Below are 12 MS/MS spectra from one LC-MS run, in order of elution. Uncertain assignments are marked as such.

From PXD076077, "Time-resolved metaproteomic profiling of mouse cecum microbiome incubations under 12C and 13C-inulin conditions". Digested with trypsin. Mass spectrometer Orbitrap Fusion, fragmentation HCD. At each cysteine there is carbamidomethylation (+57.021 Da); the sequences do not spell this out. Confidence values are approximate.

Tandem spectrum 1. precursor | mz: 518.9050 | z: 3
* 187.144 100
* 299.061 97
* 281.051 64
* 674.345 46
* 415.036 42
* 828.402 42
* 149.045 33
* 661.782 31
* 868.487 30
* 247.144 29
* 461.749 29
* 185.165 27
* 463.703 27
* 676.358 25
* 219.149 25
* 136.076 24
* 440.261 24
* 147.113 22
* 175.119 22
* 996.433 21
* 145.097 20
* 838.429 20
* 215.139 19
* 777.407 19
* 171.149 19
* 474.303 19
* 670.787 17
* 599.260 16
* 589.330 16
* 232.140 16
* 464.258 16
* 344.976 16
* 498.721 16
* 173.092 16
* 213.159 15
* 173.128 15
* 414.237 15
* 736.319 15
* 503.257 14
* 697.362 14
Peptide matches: unidentified

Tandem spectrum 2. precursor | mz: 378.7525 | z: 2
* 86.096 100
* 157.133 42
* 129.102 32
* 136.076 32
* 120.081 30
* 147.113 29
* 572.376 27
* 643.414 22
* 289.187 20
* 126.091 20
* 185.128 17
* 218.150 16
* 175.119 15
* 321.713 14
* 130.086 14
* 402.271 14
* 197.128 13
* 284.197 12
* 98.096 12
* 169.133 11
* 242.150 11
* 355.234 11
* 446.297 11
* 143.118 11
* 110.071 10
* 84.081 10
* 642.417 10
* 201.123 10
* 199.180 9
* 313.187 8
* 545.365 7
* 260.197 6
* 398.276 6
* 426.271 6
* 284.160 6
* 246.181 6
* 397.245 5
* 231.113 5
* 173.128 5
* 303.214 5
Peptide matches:
* IAGILAAK, 90%
* LAAVLAAK, 5%
The evidence is split between these peptides.
Modifications: none
Elemental formula: C35H65N9O9
Monoisotopic mass: 755.4905 Da
Mass error: -0.1 ppm
Matched intensity: 59%
Ions assigned, assuming the first:
* 86.096 100 = imm L/I
* 157.133 42 = a2
* 129.102 32 = y1-H2O
* 136.076 32 = unassigned
* 120.081 30 = unassigned
* 147.113 29 = y1
* 572.376 27 = y6
* 643.414 22 = y7
* 289.187 20 = y3
* 126.091 20 = unassigned
* 185.128 17 = b2
* 218.150 16 = y2
* 175.119 15 = unassigned
* 321.713 14 = unassigned
* 130.086 14 = y1-NH3
* 402.271 14 = y4
* 197.128 13 = unassigned
* 284.197 12 = internal-GIL
* 98.096 12 = unassigned
* 169.133 11 = unassigned
* 242.150 11 = b3
* 355.234 11 = b4
* 446.297 11 = unassigned
* 143.118 11 = unassigned
* 110.071 10 = unassigned
* 84.081 10 = imm K-NH3
* 642.417 10 = unassigned
* 201.123 10 = y2-NH3
* 199.180 9 = unassigned
* 313.187 8 = unassigned
* 545.365 7 = unassigned
* 260.197 6 = unassigned
* 398.276 6 = unassigned
* 426.271 6 = unassigned
* 284.160 6 = unassigned
* 246.181 6 = unassigned
* 397.245 5 = unassigned
* 231.113 5 = unassigned
* 173.128 5 = unassigned
* 303.214 5 = unassigned
Likely also present: LPVSVLK, 2+, precursor 378.25. Ions: 260.197 -> y2, 397.245 -> b4, 446.297 -> y4, 545.365 -> y5, 642.417 -> y6

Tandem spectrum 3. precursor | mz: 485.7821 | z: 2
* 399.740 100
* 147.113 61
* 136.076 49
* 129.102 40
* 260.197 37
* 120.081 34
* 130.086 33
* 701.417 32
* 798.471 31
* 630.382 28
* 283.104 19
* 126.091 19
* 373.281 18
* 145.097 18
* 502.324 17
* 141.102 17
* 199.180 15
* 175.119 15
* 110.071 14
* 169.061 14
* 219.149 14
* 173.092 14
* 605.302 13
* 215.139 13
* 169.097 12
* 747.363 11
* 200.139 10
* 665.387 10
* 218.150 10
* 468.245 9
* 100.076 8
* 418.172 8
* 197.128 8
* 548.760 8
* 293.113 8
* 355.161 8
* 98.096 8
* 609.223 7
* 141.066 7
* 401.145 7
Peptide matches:
* ATPAGELLAK, 90%
Modifications: none
Elemental formula: C43H75N11O14
Monoisotopic mass: 969.5495 Da
Mass error: +0.2 ppm
Matched intensity: 53%
Ions assigned:
* 399.740 100 = y8++
* 147.113 61 = y1
* 136.076 49 = unassigned
* 129.102 40 = y1-H2O
* 260.197 37 = unassigned
* 120.081 34 = unassigned
* 130.086 33 = y1-NH3
* 701.417 32 = y7
* 798.471 31 = y8
* 630.382 28 = y6
* 283.104 19 = unassigned
* 126.091 19 = unassigned
* 373.281 18 = unassigned
* 145.097 18 = a2
* 502.324 17 = unassigned
* 141.102 17 = internal-PA-CO
* 199.180 15 = unassigned
* 175.119 15 = unassigned
* 110.071 14 = unassigned
* 169.061 14 = unassigned
* 219.149 14 = unassigned
* 173.092 14 = b2
* 605.302 13 = unassigned
* 215.139 13 = unassigned
* 169.097 12 = internal-PA
* 747.363 11 = unassigned
* 200.139 10 = y2-H2O
* 665.387 10 = unassigned
* 218.150 10 = y2
* 468.245 9 = internal-PAGEL
* 100.076 8 = unassigned
* 418.172 8 = unassigned
* 197.128 8 = unassigned
* 548.760 8 = unassigned
* 293.113 8 = unassigned
* 355.161 8 = internal-PAGE
* 98.096 8 = unassigned
* 609.223 7 = unassigned
* 141.066 7 = unassigned
* 401.145 7 = unassigned

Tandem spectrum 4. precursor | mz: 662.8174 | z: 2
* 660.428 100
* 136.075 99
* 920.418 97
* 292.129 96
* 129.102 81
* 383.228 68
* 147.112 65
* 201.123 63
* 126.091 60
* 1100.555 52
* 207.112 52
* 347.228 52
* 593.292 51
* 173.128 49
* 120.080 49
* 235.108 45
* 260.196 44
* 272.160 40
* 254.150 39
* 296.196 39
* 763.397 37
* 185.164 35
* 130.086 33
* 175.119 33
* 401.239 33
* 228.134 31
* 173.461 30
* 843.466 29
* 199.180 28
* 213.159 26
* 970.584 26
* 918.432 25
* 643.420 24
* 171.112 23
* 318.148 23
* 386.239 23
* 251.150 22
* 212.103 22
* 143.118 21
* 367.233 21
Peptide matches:
* AYGLPTSTEEEK, 75%
Ions assigned:
* 660.428 100 = unassigned
* 136.075 99 = imm Y
* 920.418 97 = b9
* 292.129 96 = b3
* 129.102 81 = y1-H2O
* 383.228 68 = unassigned
* 147.112 65 = y1
* 201.123 63 = unassigned
* 126.091 60 = unassigned
* 1100.555 52 = unassigned
* 207.112 52 = a2
* 347.228 52 = unassigned
* 593.292 51 = unassigned
* 173.128 49 = unassigned
* 120.080 49 = unassigned
* 235.108 45 = b2
* 260.196 44 = unassigned
* 272.160 40 = unassigned
* 254.150 39 = unassigned
* 296.196 39 = unassigned
* 763.397 37 = unassigned
* 185.164 35 = unassigned
* 130.086 33 = y1-NH3
* 175.119 33 = unassigned
* 401.239 33 = unassigned
* 228.134 31 = unassigned
* 173.461 30 = unassigned
* 843.466 29 = unassigned
* 199.180 28 = unassigned
* 213.159 26 = unassigned
* 970.584 26 = unassigned
* 918.432 25 = unassigned
* 643.420 24 = unassigned
* 171.112 23 = unassigned
* 318.148 23 = unassigned
* 386.239 23 = unassigned
* 251.150 22 = unassigned
* 212.103 22 = unassigned
* 143.118 21 = unassigned
* 367.233 21 = unassigned

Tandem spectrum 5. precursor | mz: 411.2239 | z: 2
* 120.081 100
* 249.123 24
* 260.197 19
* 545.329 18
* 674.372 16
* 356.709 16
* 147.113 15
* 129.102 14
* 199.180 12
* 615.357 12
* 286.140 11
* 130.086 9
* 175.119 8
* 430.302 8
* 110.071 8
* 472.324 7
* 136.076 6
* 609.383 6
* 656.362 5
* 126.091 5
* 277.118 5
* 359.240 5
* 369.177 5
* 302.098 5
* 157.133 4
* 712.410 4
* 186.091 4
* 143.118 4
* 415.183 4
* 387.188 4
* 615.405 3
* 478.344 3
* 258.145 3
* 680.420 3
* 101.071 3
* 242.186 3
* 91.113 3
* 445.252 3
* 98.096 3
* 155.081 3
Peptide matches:
* FEDGILK, 45%
* FEDGLLK, 45%
These differ only by I and L, which have the same mass.
Ions assigned, assuming the first:
* 120.081 100 = imm F
* 249.123 24 = a2
* 260.197 19 = y2
* 545.329 18 = y5
* 674.372 16 = y6
* 356.709 16 = unassigned
* 147.113 15 = y1
* 129.102 14 = y1-H2O
* 199.180 12 = unassigned
* 615.357 12 = unassigned
* 286.140 11 = internal-DGI
* 130.086 9 = y1-NH3
* 175.119 8 = unassigned
* 430.302 8 = y4
* 110.071 8 = unassigned
* 472.324 7 = unassigned
* 136.076 6 = unassigned
* 609.383 6 = unassigned
* 656.362 5 = y6-H2O
* 126.091 5 = unassigned
* 277.118 5 = b2
* 359.240 5 = unassigned
* 369.177 5 = unassigned
* 302.098 5 = internal-EDG
* 157.133 4 = unassigned
* 712.410 4 = unassigned
* 186.091 4 = unassigned
* 143.118 4 = unassigned
* 415.183 4 = internal-EDGI
* 387.188 4 = unassigned
* 615.405 3 = unassigned
* 478.344 3 = unassigned
* 258.145 3 = unassigned
* 680.420 3 = unassigned
* 101.071 3 = unassigned
* 242.186 3 = y2-H2O
* 91.113 3 = unassigned
* 445.252 3 = unassigned
* 98.096 3 = unassigned
* 155.081 3 = unassigned

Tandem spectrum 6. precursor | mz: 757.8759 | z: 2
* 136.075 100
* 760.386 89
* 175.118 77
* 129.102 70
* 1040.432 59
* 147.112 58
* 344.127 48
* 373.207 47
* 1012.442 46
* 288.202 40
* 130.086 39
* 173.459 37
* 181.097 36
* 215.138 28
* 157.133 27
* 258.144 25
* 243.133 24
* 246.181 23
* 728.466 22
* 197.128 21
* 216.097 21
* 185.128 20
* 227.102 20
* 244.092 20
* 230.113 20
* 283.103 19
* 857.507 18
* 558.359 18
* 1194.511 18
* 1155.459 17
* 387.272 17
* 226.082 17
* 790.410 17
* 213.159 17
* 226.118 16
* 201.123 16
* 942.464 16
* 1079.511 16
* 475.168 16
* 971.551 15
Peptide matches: no confident match

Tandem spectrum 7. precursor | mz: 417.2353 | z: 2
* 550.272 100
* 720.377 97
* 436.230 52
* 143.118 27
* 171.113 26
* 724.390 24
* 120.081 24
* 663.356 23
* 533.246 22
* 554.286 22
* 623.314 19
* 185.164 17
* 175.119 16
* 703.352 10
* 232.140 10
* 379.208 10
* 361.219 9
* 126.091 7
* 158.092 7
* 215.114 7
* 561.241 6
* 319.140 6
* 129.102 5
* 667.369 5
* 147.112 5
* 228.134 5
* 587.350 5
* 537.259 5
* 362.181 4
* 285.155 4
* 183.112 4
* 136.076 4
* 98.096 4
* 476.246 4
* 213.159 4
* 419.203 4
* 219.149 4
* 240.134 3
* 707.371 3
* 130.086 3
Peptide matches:
* IGINGFGR, 99%
Modifications: none
Elemental formula: C37H60N12O10
Monoisotopic mass: 832.4555 Da
Mass error: +0.6 ppm
Matched intensity: 74%
Ions assigned:
* 550.272 100 = y5
* 720.377 97 = y7
* 436.230 52 = y4
* 143.118 27 = a2
* 171.113 26 = b2
* 724.390 24 = unassigned
* 120.081 24 = imm F
* 663.356 23 = y6
* 533.246 22 = y5-NH3
* 554.286 22 = unassigned
* 623.314 19 = unassigned
* 185.164 17 = unassigned
* 175.119 16 = y1
* 703.352 10 = y7-NH3
* 232.140 10 = y2
* 379.208 10 = y3
* 361.219 9 = unassigned
* 126.091 7 = unassigned
* 158.092 7 = y1-NH3
* 215.114 7 = y2-NH3
* 561.241 6 = unassigned
* 319.140 6 = internal-NGF
* 129.102 5 = unassigned
* 667.369 5 = unassigned
* 147.112 5 = unassigned
* 228.134 5 = internal-IN
* 587.350 5 = unassigned
* 537.259 5 = unassigned
* 362.181 4 = y3-NH3
* 285.155 4 = internal-GIN
* 183.112 4 = unassigned
* 136.076 4 = unassigned
* 98.096 4 = unassigned
* 476.246 4 = unassigned
* 213.159 4 = unassigned
* 419.203 4 = y4-NH3
* 219.149 4 = unassigned
* 240.134 3 = unassigned
* 707.371 3 = unassigned
* 130.086 3 = unassigned

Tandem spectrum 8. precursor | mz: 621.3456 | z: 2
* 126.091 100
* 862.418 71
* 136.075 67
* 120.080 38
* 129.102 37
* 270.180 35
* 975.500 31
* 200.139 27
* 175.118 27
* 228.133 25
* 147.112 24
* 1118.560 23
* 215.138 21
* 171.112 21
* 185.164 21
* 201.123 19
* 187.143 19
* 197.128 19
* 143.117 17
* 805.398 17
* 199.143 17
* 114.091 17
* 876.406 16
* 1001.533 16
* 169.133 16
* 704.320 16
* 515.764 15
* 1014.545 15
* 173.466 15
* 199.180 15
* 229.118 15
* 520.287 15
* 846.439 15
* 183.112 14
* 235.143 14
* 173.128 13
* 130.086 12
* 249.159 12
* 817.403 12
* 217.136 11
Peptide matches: unidentified

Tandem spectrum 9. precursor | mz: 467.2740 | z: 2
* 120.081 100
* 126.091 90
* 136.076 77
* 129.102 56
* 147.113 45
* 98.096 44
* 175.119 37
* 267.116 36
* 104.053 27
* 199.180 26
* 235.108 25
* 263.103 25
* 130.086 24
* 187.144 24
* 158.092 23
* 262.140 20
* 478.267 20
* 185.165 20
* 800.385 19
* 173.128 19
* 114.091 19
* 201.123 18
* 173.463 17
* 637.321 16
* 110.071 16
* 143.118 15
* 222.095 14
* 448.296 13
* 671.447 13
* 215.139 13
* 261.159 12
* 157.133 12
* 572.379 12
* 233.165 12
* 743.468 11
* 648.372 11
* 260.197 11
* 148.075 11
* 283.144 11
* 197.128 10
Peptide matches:
* FDVLVNVK, 60%
Ions assigned:
* 120.081 100 = imm F
* 126.091 90 = unassigned
* 136.076 77 = unassigned
* 129.102 56 = y1-H2O
* 147.113 45 = y1
* 98.096 44 = unassigned
* 175.119 37 = unassigned
* 267.116 36 = unassigned
* 104.053 27 = unassigned
* 199.180 26 = unassigned
* 235.108 25 = a2
* 263.103 25 = b2
* 130.086 24 = y1-NH3
* 187.144 24 = unassigned
* 158.092 23 = unassigned
* 262.140 20 = unassigned
* 478.267 20 = unassigned
* 185.165 20 = unassigned
* 800.385 19 = unassigned
* 173.128 19 = unassigned
* 114.091 19 = unassigned
* 201.123 18 = unassigned
* 173.463 17 = unassigned
* 637.321 16 = unassigned
* 110.071 16 = unassigned
* 143.118 15 = unassigned
* 222.095 14 = unassigned
* 448.296 13 = unassigned
* 671.447 13 = y6
* 215.139 13 = unassigned
* 261.159 12 = unassigned
* 157.133 12 = unassigned
* 572.379 12 = y5
* 233.165 12 = unassigned
* 743.468 11 = unassigned
* 648.372 11 = unassigned
* 260.197 11 = unassigned
* 148.075 11 = unassigned
* 283.144 11 = unassigned
* 197.128 10 = unassigned

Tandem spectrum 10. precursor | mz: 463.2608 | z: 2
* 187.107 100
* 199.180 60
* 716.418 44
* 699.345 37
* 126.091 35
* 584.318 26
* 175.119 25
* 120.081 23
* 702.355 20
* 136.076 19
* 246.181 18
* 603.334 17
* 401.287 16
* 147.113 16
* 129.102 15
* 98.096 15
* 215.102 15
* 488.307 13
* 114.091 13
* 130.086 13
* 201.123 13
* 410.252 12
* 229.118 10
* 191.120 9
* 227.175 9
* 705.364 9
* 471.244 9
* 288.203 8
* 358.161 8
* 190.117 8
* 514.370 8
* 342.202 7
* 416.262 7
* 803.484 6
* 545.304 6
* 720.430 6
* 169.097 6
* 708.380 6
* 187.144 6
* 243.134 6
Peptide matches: unassigned

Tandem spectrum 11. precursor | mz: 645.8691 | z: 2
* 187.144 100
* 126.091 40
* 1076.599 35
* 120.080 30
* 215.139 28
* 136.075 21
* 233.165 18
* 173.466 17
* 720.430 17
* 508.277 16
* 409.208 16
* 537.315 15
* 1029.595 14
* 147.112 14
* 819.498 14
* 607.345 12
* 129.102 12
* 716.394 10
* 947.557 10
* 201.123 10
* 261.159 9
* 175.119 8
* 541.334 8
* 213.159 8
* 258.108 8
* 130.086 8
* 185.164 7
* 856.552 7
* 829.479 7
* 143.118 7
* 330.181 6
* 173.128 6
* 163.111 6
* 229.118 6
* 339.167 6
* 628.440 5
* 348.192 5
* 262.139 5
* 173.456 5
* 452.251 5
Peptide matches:
* QVLESLIFDVK, 60%
Ions assigned:
* 187.144 100 = unassigned
* 126.091 40 = unassigned
* 1076.599 35 = unassigned
* 120.080 30 = imm F
* 215.139 28 = unassigned
* 136.075 21 = unassigned
* 233.165 18 = unassigned
* 173.466 17 = unassigned
* 720.430 17 = unassigned
* 508.277 16 = y4
* 409.208 16 = unassigned
* 537.315 15 = unassigned
* 1029.595 14 = unassigned
* 147.112 14 = y1
* 819.498 14 = unassigned
* 607.345 12 = unassigned
* 129.102 12 = y1-H2O
* 716.394 10 = unassigned
* 947.557 10 = unassigned
* 201.123 10 = unassigned
* 261.159 9 = unassigned
* 175.119 8 = unassigned
* 541.334 8 = unassigned
* 213.159 8 = unassigned
* 258.108 8 = unassigned
* 130.086 8 = y1-NH3
* 185.164 7 = unassigned
* 856.552 7 = unassigned
* 829.479 7 = unassigned
* 143.118 7 = unassigned
* 330.181 6 = unassigned
* 173.128 6 = unassigned
* 163.111 6 = unassigned
* 229.118 6 = unassigned
* 339.167 6 = unassigned
* 628.440 5 = unassigned
* 348.192 5 = unassigned
* 262.139 5 = unassigned
* 173.456 5 = unassigned
* 452.251 5 = b4-H2O

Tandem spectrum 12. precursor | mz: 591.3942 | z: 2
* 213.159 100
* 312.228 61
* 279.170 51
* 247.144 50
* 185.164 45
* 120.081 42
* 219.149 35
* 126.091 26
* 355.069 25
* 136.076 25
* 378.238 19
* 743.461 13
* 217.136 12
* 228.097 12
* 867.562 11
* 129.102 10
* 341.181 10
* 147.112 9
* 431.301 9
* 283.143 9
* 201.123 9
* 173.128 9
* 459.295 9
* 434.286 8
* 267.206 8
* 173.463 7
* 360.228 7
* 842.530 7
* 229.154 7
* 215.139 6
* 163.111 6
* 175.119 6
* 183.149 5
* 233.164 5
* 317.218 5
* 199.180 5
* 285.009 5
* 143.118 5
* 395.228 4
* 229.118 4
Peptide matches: no peptide assigned